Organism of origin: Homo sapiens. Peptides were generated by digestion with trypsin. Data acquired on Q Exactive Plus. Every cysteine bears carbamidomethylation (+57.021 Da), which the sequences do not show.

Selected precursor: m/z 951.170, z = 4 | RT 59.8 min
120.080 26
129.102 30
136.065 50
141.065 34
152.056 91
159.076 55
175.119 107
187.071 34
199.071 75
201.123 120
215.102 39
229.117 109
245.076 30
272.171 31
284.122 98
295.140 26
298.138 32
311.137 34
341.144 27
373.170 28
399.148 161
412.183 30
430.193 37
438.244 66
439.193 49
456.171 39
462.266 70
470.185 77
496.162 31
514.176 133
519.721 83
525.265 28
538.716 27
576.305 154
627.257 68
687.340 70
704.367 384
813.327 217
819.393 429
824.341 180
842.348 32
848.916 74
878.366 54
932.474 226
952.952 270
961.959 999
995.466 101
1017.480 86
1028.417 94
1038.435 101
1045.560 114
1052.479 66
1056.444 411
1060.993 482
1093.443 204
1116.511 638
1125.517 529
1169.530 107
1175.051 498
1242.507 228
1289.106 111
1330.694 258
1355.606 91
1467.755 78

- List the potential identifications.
  ADPGEDDLGGTVDIVES[Phospho]EPENDHGVELLDQNSSIR
How sure: confident, 99%

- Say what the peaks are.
  175.119 is y_1, 462.266 is y_4, 576.305 is y_5, 704.367 is y_6, 819.393 is y_7, 932.474 is y_8, 1045.560 is y_9, 1330.694 is y_12, 1467.755 is y_13, 848.916 is y_15++, 961.959 is y_17++, 187.071 is b_2, 284.122 is b_3, 341.144 is b_4, 470.185 is b_5, 813.327 is b_8, 1028.417 is b_11, 1242.507 is b_13, 1355.606 is b_14, 687.340 is y_6-NH3, 952.952 is y_17-H2O++, 1017.480 is y_18-H2O++, 1060.993 is y_19-H3PO4++, 1125.517 is y_20-H3PO4++, 1175.051 is y_21-H3PO4++, 1289.106 is y_23-H3PO4++, 159.076 is a_2, 201.123 is internal TV, 215.102 is internal VD, 229.117 is internal DL, 245.076 is internal ED, 373.170 is internal GTVD, 399.148 is internal DPGE, 456.171 is internal PEND, 514.176 is internal PGEDD, 627.257 is internal PGEDDL

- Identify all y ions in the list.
  y1, y4, y5, y6, y7, y8, y9, y12, y13, y15 and y17.

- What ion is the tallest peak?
  m/z 961.959, ion y_17++, the last 17 residues (PENDHGVELLDQNSSIR), charge 2+.

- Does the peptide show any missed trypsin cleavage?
  Zero missed sites.